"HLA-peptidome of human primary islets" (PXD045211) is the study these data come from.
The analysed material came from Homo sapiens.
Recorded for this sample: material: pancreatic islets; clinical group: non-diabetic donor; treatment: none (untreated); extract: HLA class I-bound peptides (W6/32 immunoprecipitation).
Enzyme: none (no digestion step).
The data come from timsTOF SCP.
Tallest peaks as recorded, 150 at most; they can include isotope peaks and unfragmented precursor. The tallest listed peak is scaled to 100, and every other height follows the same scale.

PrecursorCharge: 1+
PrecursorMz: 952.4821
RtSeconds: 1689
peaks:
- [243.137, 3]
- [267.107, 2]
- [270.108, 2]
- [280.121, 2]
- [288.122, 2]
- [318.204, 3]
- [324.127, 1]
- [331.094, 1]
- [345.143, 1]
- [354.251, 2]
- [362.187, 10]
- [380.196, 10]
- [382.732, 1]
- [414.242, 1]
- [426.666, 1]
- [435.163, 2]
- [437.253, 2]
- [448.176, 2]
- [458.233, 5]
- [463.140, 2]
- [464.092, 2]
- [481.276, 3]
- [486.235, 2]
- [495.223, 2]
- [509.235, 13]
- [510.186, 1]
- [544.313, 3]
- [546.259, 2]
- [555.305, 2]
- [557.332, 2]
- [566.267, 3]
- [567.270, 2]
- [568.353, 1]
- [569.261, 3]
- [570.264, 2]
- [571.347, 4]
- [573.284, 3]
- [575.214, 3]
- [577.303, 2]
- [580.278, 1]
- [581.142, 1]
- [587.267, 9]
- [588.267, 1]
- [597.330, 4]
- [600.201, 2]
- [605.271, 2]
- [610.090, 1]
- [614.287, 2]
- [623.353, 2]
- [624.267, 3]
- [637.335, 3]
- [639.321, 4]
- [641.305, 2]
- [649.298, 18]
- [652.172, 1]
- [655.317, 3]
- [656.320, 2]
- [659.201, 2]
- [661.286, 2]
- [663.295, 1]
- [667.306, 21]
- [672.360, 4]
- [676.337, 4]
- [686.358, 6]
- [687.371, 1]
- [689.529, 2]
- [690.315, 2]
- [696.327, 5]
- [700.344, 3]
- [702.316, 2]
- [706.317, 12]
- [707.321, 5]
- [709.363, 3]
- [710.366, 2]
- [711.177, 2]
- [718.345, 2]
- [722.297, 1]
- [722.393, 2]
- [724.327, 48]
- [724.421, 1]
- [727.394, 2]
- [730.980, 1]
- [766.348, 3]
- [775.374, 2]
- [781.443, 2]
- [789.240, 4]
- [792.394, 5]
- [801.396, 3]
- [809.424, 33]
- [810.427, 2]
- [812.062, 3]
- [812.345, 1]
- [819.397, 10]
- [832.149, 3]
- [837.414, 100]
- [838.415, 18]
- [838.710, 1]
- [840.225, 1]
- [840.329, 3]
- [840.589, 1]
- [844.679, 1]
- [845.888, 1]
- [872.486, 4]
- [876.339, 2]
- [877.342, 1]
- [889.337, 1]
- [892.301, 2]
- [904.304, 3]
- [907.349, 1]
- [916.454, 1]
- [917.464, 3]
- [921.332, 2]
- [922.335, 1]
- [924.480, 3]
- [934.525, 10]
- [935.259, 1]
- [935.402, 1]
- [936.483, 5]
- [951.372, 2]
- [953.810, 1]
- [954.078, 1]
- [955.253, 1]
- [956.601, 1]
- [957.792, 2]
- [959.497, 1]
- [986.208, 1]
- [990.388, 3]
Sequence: HEIEGTGLP [very high]
Modified residues: none
Formula: C41H65N11O15
Calculated mass: 951.4662 Da
Precursor error: +9.1 ppm
Intensity explained: 58%
Bond coverage: 7 of 8
Measured neutral mass: 951.475 Da
Peak identities:
mz,ion
243.14,internal EI
267.11,b2
270.11,internal EGT-H2O
288.12,internal EGT
345.14,internal EGTG
380.20,b3
509.24,b4
566.27,b5
567.27,b5 M+1
573.28,y6
649.30,b6-H2O
667.31,b6
686.36,y7
687.37,y7 M+1
696.33,a7
706.32,b7-H2O
707.32,b7-H2O M+1
724.33,b7
809.42,a8
810.43,a8 M+1
819.40,b8-H2O
837.41,b8
838.42,b8 M+1